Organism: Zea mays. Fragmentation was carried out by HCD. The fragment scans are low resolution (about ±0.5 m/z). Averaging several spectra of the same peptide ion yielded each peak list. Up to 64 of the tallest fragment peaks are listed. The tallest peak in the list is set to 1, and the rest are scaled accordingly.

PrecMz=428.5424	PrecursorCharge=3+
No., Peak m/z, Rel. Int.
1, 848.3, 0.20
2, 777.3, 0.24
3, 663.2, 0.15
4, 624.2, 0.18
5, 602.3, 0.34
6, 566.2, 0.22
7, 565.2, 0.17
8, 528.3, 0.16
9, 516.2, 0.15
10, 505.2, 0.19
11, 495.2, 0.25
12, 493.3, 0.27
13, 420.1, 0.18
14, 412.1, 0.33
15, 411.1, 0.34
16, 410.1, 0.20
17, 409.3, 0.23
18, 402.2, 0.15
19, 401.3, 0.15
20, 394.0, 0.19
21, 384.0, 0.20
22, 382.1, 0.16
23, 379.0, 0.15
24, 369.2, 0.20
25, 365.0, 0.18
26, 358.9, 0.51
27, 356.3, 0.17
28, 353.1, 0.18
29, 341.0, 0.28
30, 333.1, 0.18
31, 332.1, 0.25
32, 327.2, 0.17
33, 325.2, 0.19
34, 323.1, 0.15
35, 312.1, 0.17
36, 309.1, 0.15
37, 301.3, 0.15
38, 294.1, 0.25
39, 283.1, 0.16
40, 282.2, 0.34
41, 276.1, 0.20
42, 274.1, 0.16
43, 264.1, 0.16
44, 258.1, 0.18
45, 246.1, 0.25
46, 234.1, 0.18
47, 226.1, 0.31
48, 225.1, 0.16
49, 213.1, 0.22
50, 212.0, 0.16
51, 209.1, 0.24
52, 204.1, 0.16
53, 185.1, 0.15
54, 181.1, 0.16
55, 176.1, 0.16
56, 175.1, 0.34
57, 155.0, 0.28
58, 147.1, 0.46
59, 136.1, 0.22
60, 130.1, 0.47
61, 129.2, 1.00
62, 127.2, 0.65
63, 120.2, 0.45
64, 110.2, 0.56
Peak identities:
immonium H 110.2
immonium F 120.2
a2 127.2
y1 147.1
b2 155.0
b3 212.0
y2-H2O 276.1
y2 294.1
y6^2+ 332.1
y10^2+ 493.3
y4 495.2
y12^2+ 565.2
y5 566.2
y6 663.2
y8 777.3
y9 848.3
What it could be:
  GPGSHAGGPASNFK | secure
PTMs: none
Molecular formula: C55H82N18O18
Matched intensity: 30%
Bonds covered: 10 of 13